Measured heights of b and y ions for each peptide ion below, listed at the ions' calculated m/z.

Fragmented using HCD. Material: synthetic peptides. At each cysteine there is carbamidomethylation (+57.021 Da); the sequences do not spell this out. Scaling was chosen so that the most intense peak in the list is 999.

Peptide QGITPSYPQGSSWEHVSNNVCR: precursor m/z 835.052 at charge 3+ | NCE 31
168.078 275 y2(2+)
175.119 683 y1
186.087 667 b2
299.171 594 b3
335.150 44 y2
375.172 95 y6(2+)
434.218 12 y3
493.235 62 y8(2+)
548.261 59 y4
650.796 26 y10(2+)
662.304 212 y5
747.367 73 b7
749.336 640 y6
766.339 334 y13(2+)
830.368 172 y14(2+)
844.420 23 b8
848.404 419 y7
878.895 999 y15(2+)
960.426 213 y16(2+)
985.463 512 y8
1003.942 186 y17(2+)
1029.500 17 b10
1035.469 243 b19(2+)
1052.469 915 y18(2+)
1102.993 205 y19(2+)
1114.506 82 y9
1159.535 238 y20(2+)
1300.585 37 y10
1387.617 121 y11
1531.671 70 y13
1659.729 36 y14
1756.782 113 y15

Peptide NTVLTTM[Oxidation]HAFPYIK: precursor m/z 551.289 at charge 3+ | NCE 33
147.113 886 y1
216.098 769 b2
260.197 473 y2
315.166 201 b3
423.260 123 y3
438.242 241 y7(2+)
511.760 203 y8(2+)
520.313 999 y4
562.284 314 y9(2+)
612.808 715 y10(2+)
667.381 469 y5
669.350 662 y11(2+)
718.884 232 y12(2+)
738.419 497 y6
769.408 33 y13(2+)
875.477 487 y7
1022.513 88 y8
1123.560 137 y9
1224.608 137 y10

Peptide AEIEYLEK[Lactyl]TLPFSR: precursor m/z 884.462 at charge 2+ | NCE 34
175.119 258 y1
201.087 446 b2
262.151 78 y2
314.171 196 b3
409.219 35 y3
443.214 179 b4
506.272 999 y4
606.277 106 b5
619.356 262 y5
719.361 38 b6
720.404 395 y6
920.520 442 y7
1049.563 680 y8
1162.647 650 y9
1325.710 429 y10
1454.753 266 y11
1567.837 34 y12